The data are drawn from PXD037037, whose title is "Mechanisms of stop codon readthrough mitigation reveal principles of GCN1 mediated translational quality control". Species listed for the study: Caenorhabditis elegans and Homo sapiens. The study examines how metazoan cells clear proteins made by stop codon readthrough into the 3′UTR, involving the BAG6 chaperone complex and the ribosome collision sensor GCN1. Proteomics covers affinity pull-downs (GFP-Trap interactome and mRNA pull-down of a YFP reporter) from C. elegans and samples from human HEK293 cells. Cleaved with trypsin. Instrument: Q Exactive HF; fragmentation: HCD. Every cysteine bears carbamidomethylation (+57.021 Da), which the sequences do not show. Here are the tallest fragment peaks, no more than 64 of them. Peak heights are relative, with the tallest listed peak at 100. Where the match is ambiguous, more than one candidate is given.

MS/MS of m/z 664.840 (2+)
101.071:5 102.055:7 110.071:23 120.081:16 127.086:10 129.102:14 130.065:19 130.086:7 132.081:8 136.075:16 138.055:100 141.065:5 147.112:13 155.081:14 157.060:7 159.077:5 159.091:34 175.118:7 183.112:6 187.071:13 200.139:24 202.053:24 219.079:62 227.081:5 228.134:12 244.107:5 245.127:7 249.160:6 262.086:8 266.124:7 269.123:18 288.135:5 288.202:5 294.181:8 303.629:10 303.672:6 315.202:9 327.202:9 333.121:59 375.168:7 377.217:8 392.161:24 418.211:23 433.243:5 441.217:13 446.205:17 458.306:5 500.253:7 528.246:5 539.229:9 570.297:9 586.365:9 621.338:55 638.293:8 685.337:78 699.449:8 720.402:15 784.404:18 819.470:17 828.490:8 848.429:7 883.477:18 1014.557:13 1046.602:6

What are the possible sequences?
1. AM[+15.9949]NIVVPFM[+15.9949]FK, 0.99

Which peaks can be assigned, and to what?
ion	m/z
y1	147.112
y2	294.181
y3	441.217
y5	685.337
y6	784.404
y7	883.477
b2	219.079
b3	333.121
b4	446.205
y1-H2O	129.102
y1-NH3	130.086
y3-CH4SO	377.217
y5-CH4SO	621.338
y6-CH4SO	720.402
y7-CH4SO	819.470
y9-CH4SO	1046.602
b2-CH4SO	155.081
b3-CH4SO	269.123
b5-NH3	528.246
a4	418.211
NIV internal	327.202
M[+15.9949]NI internal	375.168
PFM[+15.9949] internal	392.161
PFM[+15.9949]F internal	539.229
immonium F	120.081

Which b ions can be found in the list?
b2, b3 and b4.

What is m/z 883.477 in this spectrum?
The annotation at m/z 883.477 is y7, which stands for the last 7 residues (VVPFMFK), charge 1+.

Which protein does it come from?
Iron-sulfur clusters transporter ABCB7, mitochondrial (ABCB7, O75027, Homo sapiens), residues 152 to 162.